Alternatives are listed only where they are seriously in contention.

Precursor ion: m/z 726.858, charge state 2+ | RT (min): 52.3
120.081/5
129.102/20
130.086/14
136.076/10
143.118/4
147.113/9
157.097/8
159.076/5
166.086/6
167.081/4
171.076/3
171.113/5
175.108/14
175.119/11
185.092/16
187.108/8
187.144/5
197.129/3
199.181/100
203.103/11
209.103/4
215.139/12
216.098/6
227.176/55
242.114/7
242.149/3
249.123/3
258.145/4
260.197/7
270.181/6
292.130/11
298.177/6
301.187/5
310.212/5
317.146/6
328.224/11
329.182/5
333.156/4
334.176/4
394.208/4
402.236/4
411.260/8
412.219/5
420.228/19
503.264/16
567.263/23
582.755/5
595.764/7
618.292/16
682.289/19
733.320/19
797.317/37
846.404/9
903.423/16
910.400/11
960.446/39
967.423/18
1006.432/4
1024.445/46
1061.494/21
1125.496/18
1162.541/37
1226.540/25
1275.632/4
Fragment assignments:
m/z 199.181: a2
m/z 227.176: b2
m/z 1024.445: y9
m/z 960.446: y9-CH4SO
m/z 797.317: y6
m/z 1162.541: y11-CH4SO
m/z 1226.540: y11
m/z 567.263: y4
m/z 1061.494: y10-CH4SO
m/z 129.102: y1-H2O
m/z 733.320: y6-CH4SO
m/z 682.289: y5
m/z 420.228: y3
m/z 967.423: y8
m/z 1125.496: y10
m/z 903.423: y8-CH4SO
m/z 618.292: y5-CH4SO
m/z 503.264: y4-CH4SO
m/z 185.092: int. TT-H2O
m/z 175.108: int. TT-CO
m/z 130.086: y1-NH3
m/z 215.139: int. LT
m/z 910.400: y7
m/z 328.224: b3
m/z 203.103: int. TT
m/z 846.404: y7-CH4SO
m/z 147.113: y1
m/z 411.260: b4-H2O
m/z 260.197: y2
m/z 216.098: int. TGG
m/z 317.146: int. TTGG
m/z 310.212: b3-H2O
m/z 159.076: int. TG
m/z 187.144: int. LT-CO
m/z 329.182: int. TGGI
m/z 171.113: int. GI
m/z 143.118: int. GI-CO
m/z 1275.632: y12-CH4SO
m/z 1006.432: y9-H2O
m/z 197.129: int. LT-H2O
Proposed sequence: ILTTGGIDDM[+15.9949]C[+57.0215]LK
Match probability: 99%
Could also be: n/a
Elemental formula: C60H105N15O22S2; Share of listed intensity explained: 84%; Taxon: Homo sapiens; Observed mass: 1451.701 Da

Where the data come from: Sample from Homo sapiens. Sample details: clinical group: histologically normal; time: fetal; material: liver; extract: basic reversed-phase peptide fractionation; method: basic reversed-phase fractionation, LTQ Orbitrap Elite; fraction: 19. Fragmentation was done with HCD.